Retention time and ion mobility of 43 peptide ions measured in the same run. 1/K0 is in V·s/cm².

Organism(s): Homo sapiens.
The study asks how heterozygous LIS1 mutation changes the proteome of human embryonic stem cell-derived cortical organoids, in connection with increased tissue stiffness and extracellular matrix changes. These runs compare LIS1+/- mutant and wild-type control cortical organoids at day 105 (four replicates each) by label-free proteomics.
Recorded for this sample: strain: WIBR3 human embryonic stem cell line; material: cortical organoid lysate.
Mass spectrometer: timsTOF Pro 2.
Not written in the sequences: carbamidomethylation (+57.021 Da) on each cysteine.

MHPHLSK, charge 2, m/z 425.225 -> 1/K0 0.762, RT 3.3 min
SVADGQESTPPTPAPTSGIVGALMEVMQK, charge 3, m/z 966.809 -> 1/K0 0.991, RT 96.2 min
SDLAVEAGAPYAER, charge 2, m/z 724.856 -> 1/K0 0.943, RT 37.8 min
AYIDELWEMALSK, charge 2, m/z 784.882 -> 1/K0 1.007, RT 86.4 min
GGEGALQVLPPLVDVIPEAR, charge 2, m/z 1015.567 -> 1/K0 1.131, RT 87.7 min
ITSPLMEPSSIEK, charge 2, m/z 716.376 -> 1/K0 0.957, RT 46.4 min
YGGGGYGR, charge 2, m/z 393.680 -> 1/K0 0.710, RT 4.4 min
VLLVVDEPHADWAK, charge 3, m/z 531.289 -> 1/K0 0.857, RT 52.4 min
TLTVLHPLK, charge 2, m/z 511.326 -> 1/K0 0.855, RT 31.7 min
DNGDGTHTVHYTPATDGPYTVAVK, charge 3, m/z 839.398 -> 1/K0 0.928, RT 38.9 min
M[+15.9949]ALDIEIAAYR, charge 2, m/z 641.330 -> 1/K0 0.898, RT 53.9 min
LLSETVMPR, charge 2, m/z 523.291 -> 1/K0 0.820, RT 37.0 min
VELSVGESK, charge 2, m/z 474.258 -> 1/K0 0.788, RT 20.2 min
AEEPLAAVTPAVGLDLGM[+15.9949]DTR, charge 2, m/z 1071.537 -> 1/K0 1.205, RT 69.7 min
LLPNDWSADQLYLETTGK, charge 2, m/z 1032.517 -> 1/K0 1.131, RT 68.7 min
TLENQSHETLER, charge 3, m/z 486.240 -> 1/K0 0.767, RT 11.5 min
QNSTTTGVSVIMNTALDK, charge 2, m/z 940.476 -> 1/K0 1.089, RT 57.2 min
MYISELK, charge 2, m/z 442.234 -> 1/K0 0.792, RT 32.3 min
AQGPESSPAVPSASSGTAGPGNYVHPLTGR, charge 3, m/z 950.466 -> 1/K0 1.016, RT 45.1 min
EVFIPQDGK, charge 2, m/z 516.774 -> 1/K0 0.808, RT 27.9 min
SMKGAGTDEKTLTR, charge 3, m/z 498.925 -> 1/K0 0.796, RT 7.7 min
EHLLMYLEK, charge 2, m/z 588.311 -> 1/K0 0.870, RT 44.9 min
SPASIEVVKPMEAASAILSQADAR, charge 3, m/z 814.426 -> 1/K0 1.037, RT 73.2 min
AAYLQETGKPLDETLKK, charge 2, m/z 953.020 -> 1/K0 1.117, RT 32.9 min
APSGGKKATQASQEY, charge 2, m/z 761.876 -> 1/K0 0.985, RT 4.1 min
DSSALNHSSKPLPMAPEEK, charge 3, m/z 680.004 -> 1/K0 0.880, RT 26.5 min
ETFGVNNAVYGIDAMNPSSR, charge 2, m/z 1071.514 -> 1/K0 1.156, RT 62.4 min
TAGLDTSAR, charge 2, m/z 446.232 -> 1/K0 0.765, RT 9.2 min
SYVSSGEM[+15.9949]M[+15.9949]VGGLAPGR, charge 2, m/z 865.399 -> 1/K0 1.019, RT 38.1 min
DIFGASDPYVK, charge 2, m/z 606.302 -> 1/K0 0.869, RT 51.7 min
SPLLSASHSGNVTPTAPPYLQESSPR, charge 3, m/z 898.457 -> 1/K0 0.973, RT 50.1 min
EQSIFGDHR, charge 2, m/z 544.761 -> 1/K0 0.839, RT 15.1 min
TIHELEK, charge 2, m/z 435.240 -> 1/K0 0.774, RT 5.2 min
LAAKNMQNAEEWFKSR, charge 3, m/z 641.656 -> 1/K0 0.859, RT 70.8 min
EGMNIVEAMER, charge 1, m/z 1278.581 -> 1/K0 1.526, RT 50.9 min
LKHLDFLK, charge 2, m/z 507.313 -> 1/K0 0.846, RT 34.0 min
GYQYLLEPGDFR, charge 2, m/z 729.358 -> 1/K0 0.967, RT 59.5 min
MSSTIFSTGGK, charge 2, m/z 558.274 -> 1/K0 0.842, RT 30.0 min
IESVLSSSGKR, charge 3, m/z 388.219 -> 1/K0 0.720, RT 11.9 min
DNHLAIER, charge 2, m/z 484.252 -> 1/K0 0.797, RT 12.8 min
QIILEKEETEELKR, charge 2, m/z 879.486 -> 1/K0 1.088, RT 29.5 min
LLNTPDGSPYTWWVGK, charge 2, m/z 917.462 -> 1/K0 1.057, RT 70.3 min
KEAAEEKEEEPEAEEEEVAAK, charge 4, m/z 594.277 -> 1/K0 0.841, RT 18.8 min